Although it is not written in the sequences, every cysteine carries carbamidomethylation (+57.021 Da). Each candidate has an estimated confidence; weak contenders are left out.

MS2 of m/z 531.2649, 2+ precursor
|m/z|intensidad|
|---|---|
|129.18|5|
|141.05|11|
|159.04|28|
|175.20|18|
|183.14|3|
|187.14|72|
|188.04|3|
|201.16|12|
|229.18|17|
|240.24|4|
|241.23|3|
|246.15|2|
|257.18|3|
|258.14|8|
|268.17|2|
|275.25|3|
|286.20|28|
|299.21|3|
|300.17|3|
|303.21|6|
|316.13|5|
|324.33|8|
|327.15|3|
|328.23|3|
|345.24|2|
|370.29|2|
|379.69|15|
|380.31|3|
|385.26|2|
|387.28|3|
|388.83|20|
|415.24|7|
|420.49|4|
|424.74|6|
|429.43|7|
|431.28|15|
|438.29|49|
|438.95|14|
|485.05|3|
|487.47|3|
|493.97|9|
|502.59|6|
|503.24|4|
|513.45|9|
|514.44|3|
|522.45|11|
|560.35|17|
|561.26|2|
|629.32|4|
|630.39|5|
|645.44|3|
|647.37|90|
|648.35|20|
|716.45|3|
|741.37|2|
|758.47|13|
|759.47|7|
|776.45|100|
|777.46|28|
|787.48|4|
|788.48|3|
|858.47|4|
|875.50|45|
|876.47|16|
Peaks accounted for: 175.20 y1, 303.21 y2, 431.28 y3, 560.35 y4, 647.37 y5, 776.45 y6, 388.83 y6(2+), 875.50 y7, 438.29 y7(2+), 187.14 b2, 286.20 b3, 415.24 b4, 629.32 y5-H2O, 630.39 y5-NH3, 758.47 y6-H2O, 379.69 y6-H2O(2+), 858.47 y7-NH3, 493.97 y8-H2O(2+), 268.17 b3-H2O, 741.37 b7-H2O, 159.04 a2, 258.14 a3, 387.28 a4, 522.45 prec-H2O(2+), 561.26 y4 13C, 648.35 y5 13C, 777.46 y6 13C, 876.47 y7 13C
Candidates: {"GEVESEQKR": 0.99}
Modifications: none; Molecular formula: C42H72N14O18; Error: +0.3 ppm; Bond coverage: 7 of 8; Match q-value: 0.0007; Termini: one end was not made by the enzyme; Stretches of unproven order: G1-E2

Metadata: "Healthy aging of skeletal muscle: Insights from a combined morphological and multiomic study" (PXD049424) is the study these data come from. The sample under study is from Homo sapiens. Digest: trypsin. Acquisition: HCD on Orbitrap Fusion Lumos. Fragment tolerance: 0.5 m/z.